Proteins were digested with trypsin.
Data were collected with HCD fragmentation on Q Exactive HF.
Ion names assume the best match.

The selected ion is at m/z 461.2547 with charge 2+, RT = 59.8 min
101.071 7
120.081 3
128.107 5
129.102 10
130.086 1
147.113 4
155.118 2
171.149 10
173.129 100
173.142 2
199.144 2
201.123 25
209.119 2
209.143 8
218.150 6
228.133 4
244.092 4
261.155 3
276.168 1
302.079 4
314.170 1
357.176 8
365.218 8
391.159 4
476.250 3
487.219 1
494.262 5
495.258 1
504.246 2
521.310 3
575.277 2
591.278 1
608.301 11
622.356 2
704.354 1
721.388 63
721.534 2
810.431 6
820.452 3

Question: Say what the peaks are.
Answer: 147.113 -> y1, 218.150 -> y2, 365.218 -> y3, 494.262 -> y4, 608.301 -> y5, 721.388 -> y6, 820.452 -> y7, 201.123 -> b2, 704.354 -> b6, 129.102 -> y1-18, 130.086 -> y1-17, 476.250 -> y4-18, 591.278 -> y5-17, 173.129 -> a2, 228.133 -> int. LN, 244.092 -> int. NE, 357.176 -> int. LNE, 391.159 -> int. NEF, 504.246 -> int. LNEF, 120.081 -> imm(F)

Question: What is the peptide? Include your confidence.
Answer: TVLNEFAK
Estimated probability: 99%

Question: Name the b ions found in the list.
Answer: b2 and b6.

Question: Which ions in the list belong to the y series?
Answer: y1, y2, y3, y4, y5, y6 and y7.

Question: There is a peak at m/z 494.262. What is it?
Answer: What appears at m/z 494.262 is y4, namely the last 4 residues (EFAK), charge 1+.

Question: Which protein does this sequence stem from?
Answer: Glutamate--tRNA ligase (gltX, A0A3S6QSF0, Liquorilactobacillus hordei), residues 416 to 423.